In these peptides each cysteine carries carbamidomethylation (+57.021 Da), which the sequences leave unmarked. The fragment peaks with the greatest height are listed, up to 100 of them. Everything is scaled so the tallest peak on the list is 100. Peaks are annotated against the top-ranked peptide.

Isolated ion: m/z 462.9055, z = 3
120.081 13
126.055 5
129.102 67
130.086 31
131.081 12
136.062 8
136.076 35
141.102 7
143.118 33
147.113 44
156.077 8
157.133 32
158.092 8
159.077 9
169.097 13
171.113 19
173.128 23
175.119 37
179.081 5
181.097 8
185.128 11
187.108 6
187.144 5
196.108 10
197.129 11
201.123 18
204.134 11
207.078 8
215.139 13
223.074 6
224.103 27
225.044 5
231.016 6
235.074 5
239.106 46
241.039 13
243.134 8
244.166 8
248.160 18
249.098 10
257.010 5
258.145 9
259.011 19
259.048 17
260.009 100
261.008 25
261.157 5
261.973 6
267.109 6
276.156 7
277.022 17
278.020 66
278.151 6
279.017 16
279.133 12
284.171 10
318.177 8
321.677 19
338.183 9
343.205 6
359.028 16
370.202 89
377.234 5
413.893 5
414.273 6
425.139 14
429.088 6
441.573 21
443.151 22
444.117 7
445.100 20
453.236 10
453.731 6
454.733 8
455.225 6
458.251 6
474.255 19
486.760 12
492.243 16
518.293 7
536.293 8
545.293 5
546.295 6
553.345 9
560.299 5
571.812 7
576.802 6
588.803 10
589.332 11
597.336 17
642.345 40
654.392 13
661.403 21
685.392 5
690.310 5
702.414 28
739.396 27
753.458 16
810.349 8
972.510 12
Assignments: 129.10 y1-H2O | 147.11 y1 | 130.09 y1-NH3 | 441.57 parent-CH4SO+++ | 486.76 y9++ | 972.51 y9 | 204.13 y2 | 553.35 y5-NH3 | 181.10 b2-CH4SO | 536.29 y10++ | 571.81 y11++ | 187.11 y2-NH3 | 343.21 y6++ | 414.27 y4 | 458.25 y8++ | 685.39 y6 | 413.89 y12+++
Best match: M(+15.99)PAVGTEDRPLGK
Reliability: 90%
Formula: C58H99N17O20S | Monoisotopic mass: 1385.6973 Da | Precursor mass error: -1.9 ppm | Intensity explained: 17% | Cleavages seen: 9 of 12 | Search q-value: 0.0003 | Source protein: Mediator of RNA polymerase II transcription subunit 13-like (MED13L, Q71F56) | Location: 834-846 | Organism: Homo sapiens | Precursor neutral mass: 1385.695 Da

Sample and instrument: In terms of species, the sample is from Homo sapiens. Cleavage enzyme: trypsin. Fragmentation by HCD; spectra measured on Q Exactive HF.